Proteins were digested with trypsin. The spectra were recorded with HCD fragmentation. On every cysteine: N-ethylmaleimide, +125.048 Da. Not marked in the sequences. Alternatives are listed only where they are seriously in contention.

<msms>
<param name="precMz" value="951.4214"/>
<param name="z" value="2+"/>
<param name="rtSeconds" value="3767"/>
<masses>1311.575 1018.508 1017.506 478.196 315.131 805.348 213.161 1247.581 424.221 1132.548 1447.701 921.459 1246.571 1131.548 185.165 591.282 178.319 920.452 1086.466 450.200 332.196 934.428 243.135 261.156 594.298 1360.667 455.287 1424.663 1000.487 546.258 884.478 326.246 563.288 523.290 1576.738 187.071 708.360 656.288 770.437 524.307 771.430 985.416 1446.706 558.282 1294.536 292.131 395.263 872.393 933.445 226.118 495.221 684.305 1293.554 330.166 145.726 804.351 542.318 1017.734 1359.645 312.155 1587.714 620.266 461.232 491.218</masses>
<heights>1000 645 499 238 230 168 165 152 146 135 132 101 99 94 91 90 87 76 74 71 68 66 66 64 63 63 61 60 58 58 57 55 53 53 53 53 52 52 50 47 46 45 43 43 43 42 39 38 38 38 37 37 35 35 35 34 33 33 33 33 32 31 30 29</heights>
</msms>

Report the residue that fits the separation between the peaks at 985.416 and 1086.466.
Gap of 101.050 observed, consistent with residue mass 101.048 for threonine (T).

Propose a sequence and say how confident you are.
GEQYIPQTWDMNYEK (0.99)

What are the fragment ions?
b2 = 187.07; b3 = 315.13; a4 = 450.20; b4 = 478.20; a5 = 563.29; b5 = 591.28; y10++ = 656.29; y5 = 684.31; y7 = 985.42; y8 = 1086.47; y10-H2O = 1293.55; y10-NH3 = 1294.54; y10 = 1311.58; y11 = 1424.66; y12 = 1587.71
Probably mixed in: LVLESLDNPPDNAVYNK, 2+, precursor 950.99. Ions: b2 = 213.16; y2 = 261.16; b3 = 326.25; y3 = 424.22; b4 = 455.29; y4 = 523.29; b5 = 542.32; b7 = 770.44; b8 = 884.48; y8 = 920.45; y9 = 1017.51; y10 = 1131.55; y11 = 1246.57